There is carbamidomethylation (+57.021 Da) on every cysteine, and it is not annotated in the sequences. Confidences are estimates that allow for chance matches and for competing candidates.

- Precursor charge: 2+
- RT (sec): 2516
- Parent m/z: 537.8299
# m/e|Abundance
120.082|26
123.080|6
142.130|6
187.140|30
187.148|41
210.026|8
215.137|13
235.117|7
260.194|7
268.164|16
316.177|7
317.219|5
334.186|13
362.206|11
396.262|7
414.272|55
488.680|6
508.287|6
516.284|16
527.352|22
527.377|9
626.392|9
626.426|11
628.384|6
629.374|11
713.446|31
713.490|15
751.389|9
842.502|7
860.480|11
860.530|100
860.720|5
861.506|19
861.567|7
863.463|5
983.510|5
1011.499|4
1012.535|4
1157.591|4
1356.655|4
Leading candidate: TLFSVLPGLK
Estimated confidence: secure, 99%
Mods: none; Formula: C52H87N11O13; Share of listed intensity explained: 54%; Cleavages seen: 7 of 9; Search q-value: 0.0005; Protein: Inter alpha-trypsin inhibitor, heavy chain 4 (Itih4, A6X935); Location: 829-838; Residues whose order the peaks leave open: T1-L2, L9-K10
Marked peaks:
mz,ion
120.082,F immonium
215.137,b2
260.194,y2
268.164,LPG internal
317.219,y3
362.206,b3
396.262,y4-H2O
414.272,y4
527.352,y5
626.426,y6
713.446,y7
842.502,y8-H2O
860.530,y8

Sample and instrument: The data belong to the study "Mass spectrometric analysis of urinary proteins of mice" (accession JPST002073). Taxon: Mus musculus. Conditions of this sample: material: urine. Protein cleavage by trypsin. Recorded on TripleTOF 5600.